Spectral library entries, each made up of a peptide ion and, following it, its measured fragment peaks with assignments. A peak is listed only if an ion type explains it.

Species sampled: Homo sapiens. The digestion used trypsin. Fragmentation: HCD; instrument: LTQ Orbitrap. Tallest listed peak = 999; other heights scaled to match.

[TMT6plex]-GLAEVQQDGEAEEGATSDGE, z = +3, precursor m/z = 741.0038
101.071/103 <Imm-Q>
102.055/68 <Imm-E>
148.060/160 <y1>
187.071/154 <y2-H2O>
205.082/234 <y2>
230.170/192 <cleaved tag>
240.098/97 <internal GEA-H2O>
258.108/65 <internal GEA>
302.098/126 <y3-H2O>
320.108/62 <y3>
400.275/71 <b2>
471.312/202 <b3>
572.359/87 <a4>
600.354/999 <b4>
671.429/92 <a5>
699.423/567 <b5>
827.482/429 <b6>
955.538/136 <b7>
1070.565/96 <b8>
1127.579/62 <b9>
1256.629/118 <b10>
Est. probability: 0.99

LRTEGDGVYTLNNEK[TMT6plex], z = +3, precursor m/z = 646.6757
136.076/843 <Imm-Y>
187.144/173 <internal TL-CO>
215.139/59 <internal TL>
228.134/50 <internal LN>
229.093/47 <internal NN>
230.170/272 <cleaved tag>
237.124/70 <internal YT-CO>
247.108/166 <internal YT-H2O>
253.166/59 <y2++>
265.118/109 <internal YT>
270.192/37 <b2>
358.693/37 <y4-NH3++>
365.180/33 <b7++>
376.276/749 <y1>
487.308/131 <y2-H2O>
500.283/86 <b4>
505.319/450 <y2>
537.763/50 <b10-H2O++>
546.769/67 <b10++>
601.353/31 <y3-H2O>
602.335/106 <y3-NH3>
619.361/535 <y3>
672.331/358 <b6>
715.391/30 <y4-H2O>
716.378/448 <y4-NH3>
729.353/610 <b7>
733.404/767 <y4>
800.426/497 <a8>
810.411/39 <b8-H2O>
828.421/999 <b8>
846.489/178 <y5>
930.511/104 <y6-NH3>
947.539/91 <y6>
963.490/217 <a9>
991.484/340 <b9>
1064.537/130 <a10>
1074.521/331 <b10-H2O>
1092.532/205 <b10>
1177.621/82 <a11>
1205.614/52 <b11>
Est. probability: 0.99

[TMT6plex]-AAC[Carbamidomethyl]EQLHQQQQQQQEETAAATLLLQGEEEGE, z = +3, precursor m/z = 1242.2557
187.071/595 <y2-H2O>
205.081/216 <y2>
241.081/521 <internal EE-H2O>
259.092/586 <internal EE>
301.207/181 <b1>
315.130/158 <internal QGE>
316.113/263 <y3-H2O>
328.223/142 <internal TLL>
445.154/237 <y4-H2O>
584.290/244 <b8++>
712.348/525 <b10++>
776.379/203 <b11++>
777.289/494 <y7>
789.376/533 <b5>
831.399/149 <b12-H2O++>
840.408/499 <b12++>
895.924/192 <b13-NH3++>
902.458/961 <b6>
904.437/804 <b13++>
968.467/705 <b14++>
1011.515/210 <a7>
1032.981/999 <b15++>
1039.517/713 <b7>
1097.512/410 <b16++>
1139.027/271 <b17-H2O++>
1139.515/882 <b17-NH3++>
1148.031/645 <b17++>
1167.572/468 <b8>
1174.547/512 <b18-H2O++>
1183.551/581 <b18++>
1210.560/209 <b19-NH3++>
1219.065/538 <b19++>
1219.568/984 <b19++ isotope>
1254.585/477 <b20++>
1295.630/157 <b9>
1296.109/290 <b21-H2O++>
Est. probability: 0.99